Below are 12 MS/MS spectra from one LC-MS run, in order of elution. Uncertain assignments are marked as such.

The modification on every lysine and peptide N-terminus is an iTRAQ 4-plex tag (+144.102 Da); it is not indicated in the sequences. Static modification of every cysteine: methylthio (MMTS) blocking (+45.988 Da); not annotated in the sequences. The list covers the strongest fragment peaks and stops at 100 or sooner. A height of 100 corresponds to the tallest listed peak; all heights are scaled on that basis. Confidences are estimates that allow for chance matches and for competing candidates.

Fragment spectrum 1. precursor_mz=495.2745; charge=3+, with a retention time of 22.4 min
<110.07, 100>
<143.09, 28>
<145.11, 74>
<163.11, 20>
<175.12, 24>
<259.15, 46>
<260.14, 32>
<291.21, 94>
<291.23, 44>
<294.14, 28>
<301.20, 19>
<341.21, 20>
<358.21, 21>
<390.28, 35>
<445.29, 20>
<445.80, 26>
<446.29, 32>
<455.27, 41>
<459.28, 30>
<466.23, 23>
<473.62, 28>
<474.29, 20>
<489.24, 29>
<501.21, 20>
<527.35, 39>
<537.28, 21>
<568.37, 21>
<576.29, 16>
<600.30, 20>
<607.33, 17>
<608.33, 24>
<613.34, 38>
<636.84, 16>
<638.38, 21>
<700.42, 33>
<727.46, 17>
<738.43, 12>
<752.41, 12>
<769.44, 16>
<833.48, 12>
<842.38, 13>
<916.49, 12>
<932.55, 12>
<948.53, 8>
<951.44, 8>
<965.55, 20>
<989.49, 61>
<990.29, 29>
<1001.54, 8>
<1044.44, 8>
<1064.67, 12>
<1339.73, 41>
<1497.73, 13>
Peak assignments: {"y1 +K": 291.21, "y2 +V": 390.28, "y3 +H": 527.35, "y5 +NQ": 769.44, "y6 +M[Oxidation]": 916.49, "y9++ +PVL": 613.34, "b1 +N": 259.15, "b3 +PV": 455.27, "y4-NH3": 638.38, "y5-NH3": 752.41}
Sequence: NPVLM[Oxidation]NQHVK
Probability: 85%
Mods: oxidation on M5; Elemental formula: C59[13C]6H110N18[15N]2O17S; Calculated monoisotopic mass: 1482.8221 Da; Residues whose order the peaks leave open: P2-V3, N6-Q7

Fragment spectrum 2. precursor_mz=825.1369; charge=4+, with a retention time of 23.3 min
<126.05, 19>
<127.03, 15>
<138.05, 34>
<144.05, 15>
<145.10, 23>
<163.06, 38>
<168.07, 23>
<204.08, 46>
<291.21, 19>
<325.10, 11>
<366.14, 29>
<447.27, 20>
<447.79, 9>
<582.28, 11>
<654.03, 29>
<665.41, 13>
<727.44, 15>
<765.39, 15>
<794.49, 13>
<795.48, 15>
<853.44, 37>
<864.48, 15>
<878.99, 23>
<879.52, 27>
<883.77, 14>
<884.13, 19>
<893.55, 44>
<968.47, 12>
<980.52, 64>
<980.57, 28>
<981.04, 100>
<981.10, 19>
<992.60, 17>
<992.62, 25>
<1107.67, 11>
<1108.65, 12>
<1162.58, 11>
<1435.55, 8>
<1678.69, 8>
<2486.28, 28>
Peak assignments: nothing assigned
Sequence: unknown

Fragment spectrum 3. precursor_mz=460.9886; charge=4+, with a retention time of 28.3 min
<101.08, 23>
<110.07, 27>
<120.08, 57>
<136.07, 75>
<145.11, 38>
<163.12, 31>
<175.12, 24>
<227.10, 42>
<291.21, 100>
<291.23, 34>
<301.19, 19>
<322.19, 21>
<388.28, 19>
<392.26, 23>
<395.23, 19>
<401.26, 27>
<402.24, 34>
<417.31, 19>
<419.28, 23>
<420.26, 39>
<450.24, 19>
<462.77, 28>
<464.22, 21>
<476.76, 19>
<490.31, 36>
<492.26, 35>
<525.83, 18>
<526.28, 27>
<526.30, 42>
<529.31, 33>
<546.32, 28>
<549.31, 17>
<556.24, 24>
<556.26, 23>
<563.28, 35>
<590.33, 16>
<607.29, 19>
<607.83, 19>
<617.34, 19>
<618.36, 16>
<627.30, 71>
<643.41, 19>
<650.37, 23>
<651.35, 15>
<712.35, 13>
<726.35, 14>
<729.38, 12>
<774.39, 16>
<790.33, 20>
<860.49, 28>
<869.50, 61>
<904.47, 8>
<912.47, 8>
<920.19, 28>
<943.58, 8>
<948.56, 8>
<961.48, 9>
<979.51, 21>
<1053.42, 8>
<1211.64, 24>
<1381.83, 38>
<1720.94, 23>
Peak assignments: {"y1 +R": 175.12, "y4 +AM[Oxidation]Y": 556.26, "y5 +A": 627.30, "b1 +K": 417.31, "b5++": 395.23, "b6++ +Y": 476.76, "b7++ +V": 526.30, "b8++ +Y": 607.83}
Sequence: KPAM[Oxidation]GYVYAAM[Oxidation]YR
Probability: 65%

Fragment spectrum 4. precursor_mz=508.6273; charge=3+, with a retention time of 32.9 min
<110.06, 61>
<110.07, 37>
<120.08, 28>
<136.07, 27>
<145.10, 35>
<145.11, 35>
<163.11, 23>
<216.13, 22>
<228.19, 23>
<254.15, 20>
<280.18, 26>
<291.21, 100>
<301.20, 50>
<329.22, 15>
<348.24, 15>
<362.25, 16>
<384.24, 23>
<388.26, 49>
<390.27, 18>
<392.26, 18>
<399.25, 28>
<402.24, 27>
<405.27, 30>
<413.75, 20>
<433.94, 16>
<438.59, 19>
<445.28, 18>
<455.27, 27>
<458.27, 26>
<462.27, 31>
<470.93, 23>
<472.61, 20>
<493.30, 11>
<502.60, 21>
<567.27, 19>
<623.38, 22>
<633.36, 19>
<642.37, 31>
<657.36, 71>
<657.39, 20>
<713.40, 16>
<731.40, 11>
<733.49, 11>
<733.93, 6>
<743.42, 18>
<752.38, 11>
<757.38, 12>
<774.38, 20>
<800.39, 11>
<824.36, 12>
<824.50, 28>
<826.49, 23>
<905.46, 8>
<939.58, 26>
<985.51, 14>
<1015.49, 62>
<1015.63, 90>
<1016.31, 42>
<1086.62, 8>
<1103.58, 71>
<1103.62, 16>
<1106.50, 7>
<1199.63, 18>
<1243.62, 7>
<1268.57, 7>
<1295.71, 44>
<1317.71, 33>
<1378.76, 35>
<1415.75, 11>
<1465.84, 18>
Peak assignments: nothing assigned
Sequence: no peptide assigned

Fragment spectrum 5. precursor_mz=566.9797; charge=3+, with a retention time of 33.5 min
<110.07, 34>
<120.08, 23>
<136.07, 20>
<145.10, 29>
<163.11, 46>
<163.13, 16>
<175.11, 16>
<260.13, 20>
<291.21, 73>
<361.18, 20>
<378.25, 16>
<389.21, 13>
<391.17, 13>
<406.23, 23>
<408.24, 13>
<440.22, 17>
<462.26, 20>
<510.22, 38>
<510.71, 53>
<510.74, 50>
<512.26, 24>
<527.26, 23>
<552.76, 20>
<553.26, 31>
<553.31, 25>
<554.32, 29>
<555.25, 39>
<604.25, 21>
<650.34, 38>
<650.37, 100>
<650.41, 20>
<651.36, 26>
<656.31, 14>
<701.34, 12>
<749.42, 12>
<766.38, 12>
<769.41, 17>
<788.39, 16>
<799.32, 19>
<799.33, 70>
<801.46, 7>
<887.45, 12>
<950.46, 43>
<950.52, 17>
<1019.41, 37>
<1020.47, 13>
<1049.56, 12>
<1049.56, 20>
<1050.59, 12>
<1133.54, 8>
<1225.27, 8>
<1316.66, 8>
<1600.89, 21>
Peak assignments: nothing assigned
Sequence: no reliable match

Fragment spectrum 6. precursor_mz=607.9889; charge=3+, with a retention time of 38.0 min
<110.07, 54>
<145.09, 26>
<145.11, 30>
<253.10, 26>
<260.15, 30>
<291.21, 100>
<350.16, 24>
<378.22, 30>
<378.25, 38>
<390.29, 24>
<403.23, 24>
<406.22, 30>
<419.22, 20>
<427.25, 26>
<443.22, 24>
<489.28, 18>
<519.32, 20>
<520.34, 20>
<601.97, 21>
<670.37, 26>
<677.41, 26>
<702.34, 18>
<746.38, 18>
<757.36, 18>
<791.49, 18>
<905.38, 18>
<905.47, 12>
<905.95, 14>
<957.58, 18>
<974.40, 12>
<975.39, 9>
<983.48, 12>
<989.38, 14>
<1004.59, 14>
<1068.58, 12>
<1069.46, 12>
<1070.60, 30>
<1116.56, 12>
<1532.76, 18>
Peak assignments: nothing assigned
Sequence: none found

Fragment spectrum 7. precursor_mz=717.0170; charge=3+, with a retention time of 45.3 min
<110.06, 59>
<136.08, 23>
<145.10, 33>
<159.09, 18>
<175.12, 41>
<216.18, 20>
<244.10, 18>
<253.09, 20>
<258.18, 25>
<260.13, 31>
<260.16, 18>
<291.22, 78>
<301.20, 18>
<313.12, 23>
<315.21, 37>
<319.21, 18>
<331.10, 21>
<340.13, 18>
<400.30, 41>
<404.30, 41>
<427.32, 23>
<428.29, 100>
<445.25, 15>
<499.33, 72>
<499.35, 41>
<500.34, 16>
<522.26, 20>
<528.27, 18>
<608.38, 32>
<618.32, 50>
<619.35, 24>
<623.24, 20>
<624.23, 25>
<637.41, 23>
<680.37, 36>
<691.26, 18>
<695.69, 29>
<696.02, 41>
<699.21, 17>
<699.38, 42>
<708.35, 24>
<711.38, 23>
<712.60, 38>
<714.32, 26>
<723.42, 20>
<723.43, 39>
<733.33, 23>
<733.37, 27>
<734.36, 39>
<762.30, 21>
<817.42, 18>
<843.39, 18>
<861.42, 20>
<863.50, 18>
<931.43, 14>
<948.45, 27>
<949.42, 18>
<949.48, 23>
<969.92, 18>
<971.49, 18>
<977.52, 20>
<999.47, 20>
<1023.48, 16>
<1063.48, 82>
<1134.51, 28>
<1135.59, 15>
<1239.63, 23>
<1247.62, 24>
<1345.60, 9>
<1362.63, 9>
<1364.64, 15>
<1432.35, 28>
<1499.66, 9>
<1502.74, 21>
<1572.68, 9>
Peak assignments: nothing assigned
Sequence: no peptide assigned

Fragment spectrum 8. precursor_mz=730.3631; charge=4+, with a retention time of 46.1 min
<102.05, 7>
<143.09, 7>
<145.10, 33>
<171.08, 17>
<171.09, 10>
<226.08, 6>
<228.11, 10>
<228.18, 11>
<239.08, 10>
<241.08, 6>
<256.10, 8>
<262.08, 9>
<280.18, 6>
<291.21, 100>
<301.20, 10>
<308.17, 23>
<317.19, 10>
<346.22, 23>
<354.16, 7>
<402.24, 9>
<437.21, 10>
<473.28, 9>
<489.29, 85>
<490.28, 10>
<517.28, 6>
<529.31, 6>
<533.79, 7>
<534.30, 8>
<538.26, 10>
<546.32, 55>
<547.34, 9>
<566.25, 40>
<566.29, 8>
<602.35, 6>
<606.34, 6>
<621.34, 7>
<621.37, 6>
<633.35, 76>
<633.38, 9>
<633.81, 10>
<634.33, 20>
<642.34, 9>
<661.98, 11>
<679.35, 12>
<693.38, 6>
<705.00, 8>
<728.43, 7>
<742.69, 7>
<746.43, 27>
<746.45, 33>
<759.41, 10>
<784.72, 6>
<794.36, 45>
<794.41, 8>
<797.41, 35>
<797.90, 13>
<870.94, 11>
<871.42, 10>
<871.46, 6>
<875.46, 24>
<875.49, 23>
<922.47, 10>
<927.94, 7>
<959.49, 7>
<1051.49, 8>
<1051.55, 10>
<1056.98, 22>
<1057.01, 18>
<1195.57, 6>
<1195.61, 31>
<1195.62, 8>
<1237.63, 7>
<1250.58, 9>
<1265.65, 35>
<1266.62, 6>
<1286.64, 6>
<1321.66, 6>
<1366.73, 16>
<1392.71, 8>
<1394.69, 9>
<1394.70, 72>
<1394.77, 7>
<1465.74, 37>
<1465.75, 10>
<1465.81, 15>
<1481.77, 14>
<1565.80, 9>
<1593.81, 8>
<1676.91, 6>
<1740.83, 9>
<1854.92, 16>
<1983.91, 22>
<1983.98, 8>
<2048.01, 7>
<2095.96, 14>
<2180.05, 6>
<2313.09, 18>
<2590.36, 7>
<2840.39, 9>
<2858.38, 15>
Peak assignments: nothing assigned
Sequence: unidentified

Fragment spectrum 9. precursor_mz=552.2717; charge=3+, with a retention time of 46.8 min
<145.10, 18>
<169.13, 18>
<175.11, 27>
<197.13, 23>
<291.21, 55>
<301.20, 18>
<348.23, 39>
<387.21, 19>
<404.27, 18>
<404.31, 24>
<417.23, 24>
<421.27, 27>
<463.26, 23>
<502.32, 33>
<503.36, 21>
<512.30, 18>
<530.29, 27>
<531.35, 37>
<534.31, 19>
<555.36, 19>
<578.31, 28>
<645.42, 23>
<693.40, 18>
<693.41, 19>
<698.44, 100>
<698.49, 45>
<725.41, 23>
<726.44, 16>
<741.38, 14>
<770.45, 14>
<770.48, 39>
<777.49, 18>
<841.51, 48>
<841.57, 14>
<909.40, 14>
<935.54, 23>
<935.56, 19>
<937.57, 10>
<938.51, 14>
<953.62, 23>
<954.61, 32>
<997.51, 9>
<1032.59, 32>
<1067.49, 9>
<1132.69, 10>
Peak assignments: {"y2 +GK": 348.23, "y3 +D": 463.26, "y4 +A": 534.31, "y7++ +VEA": 417.23}
Sequence: NEGFETVEAADGK
Probability: 30%
Lower-ranked matches: GDGFRSGNGEQDK 5%
Another sequence also explains some of the peaks.

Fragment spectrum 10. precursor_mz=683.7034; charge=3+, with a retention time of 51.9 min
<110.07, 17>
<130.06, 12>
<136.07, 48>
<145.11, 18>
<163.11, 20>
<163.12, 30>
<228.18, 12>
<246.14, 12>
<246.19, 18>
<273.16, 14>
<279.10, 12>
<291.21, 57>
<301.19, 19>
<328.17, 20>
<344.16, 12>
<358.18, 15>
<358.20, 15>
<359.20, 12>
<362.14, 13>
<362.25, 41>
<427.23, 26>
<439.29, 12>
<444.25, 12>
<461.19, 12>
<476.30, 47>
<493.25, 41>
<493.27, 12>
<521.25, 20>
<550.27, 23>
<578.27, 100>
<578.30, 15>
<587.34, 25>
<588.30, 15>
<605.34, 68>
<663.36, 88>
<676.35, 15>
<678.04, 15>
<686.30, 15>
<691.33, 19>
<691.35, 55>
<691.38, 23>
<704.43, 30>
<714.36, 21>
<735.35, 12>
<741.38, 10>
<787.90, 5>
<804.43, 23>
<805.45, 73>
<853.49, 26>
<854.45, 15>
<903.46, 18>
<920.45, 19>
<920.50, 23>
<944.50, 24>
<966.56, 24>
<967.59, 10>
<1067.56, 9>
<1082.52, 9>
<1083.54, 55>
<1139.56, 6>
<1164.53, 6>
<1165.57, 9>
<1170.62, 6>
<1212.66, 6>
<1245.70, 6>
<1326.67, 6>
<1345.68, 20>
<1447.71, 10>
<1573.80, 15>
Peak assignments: nothing assigned
Sequence: no peptide assigned

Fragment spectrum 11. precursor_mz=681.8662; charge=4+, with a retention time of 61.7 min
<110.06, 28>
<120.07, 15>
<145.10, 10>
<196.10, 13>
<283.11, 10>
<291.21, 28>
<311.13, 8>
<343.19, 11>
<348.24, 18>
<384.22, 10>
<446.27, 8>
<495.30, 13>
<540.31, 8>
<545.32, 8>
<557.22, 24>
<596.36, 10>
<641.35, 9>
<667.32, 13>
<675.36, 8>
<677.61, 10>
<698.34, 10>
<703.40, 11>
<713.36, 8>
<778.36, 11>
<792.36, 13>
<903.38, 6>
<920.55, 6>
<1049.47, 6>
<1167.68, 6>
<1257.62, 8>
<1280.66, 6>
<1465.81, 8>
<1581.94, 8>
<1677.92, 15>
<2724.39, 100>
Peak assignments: nothing assigned
Sequence: unassigned

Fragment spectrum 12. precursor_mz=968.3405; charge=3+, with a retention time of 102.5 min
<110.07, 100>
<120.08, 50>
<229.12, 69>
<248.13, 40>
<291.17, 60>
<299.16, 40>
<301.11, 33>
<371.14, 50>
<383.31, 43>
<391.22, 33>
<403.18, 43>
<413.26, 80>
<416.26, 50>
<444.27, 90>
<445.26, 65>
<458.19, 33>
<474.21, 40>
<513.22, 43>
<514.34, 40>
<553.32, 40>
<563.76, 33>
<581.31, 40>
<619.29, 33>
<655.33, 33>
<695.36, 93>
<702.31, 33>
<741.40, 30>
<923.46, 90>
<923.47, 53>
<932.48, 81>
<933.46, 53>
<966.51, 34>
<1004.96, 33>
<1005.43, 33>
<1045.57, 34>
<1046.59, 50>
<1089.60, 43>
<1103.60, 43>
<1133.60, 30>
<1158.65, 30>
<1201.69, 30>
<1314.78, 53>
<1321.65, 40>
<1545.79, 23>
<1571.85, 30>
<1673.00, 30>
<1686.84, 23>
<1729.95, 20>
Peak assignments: nothing assigned
Sequence: none found

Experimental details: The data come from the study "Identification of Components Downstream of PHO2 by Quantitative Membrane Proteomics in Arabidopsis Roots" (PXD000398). Sample organism: Arabidopsis thaliana. Root membrane proteins were digested with trypsin, labelled with iTRAQ 4-plex and fractionated by SCX. LC-MS/MS ran on a Waters Q-TOF Premier (replicate 1) or an AB SCIEX TripleTOF 5600 (replicates 2 and 3). Sample conditions: material: root; fraction: SCX fraction 48. Proteins were digested with trypsin. Run on TripleTOF 5600.